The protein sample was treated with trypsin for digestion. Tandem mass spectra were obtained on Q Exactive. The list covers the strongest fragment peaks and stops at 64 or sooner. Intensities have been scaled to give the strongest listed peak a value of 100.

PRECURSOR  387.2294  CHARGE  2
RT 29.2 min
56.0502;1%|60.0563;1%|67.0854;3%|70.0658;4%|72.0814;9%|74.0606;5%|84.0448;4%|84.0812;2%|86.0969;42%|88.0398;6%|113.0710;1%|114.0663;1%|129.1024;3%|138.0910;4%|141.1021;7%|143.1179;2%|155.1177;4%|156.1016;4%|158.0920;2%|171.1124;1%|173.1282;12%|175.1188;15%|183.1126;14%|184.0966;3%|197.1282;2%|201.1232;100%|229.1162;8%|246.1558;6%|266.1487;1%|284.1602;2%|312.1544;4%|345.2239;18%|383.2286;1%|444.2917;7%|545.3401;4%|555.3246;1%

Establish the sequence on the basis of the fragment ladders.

The neutral mass is 772.444 Da for the 2+ precursor at m/z 387.2294.

Beginning at water plus a proton (19.018), read the y ions from the C-terminus:
y1 175.1188: +156.1010 = R
y2 246.1558: +71.0370 = A
y3 345.2239: +99.0681 = V
y4 444.2917: +99.0678 = V
y5 545.3401: +101.0484 = T
From the final y ion to the whole peptide (MH+): 228.11 = a gap, perhaps D + L/I, or E + V, or M + P

Together the steps give [gap 228.11]TVVAR, with each open stretch written as its mass.

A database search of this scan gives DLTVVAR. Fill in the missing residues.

228.11 Da is DL, whose residues add up to 228.111.
Calculated mass 772.444 Da; observed 772.444 Da.

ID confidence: 0.99
Identified fragments: 201.1232 [a2], 86.0969 [imm. L/I], 345.2239 [y3], 175.1188 [y1], 72.0814 [imm. V], 229.1162 [b2], 444.2917 [y4], 246.1558 [y2], 88.0398 [a1], 74.0606 [imm. T], 545.3401 [y5], 312.1544 [b3-H2O], 158.0920 [y1-NH3], 143.1179 [int. VA-CO], 171.1124 [int. VA]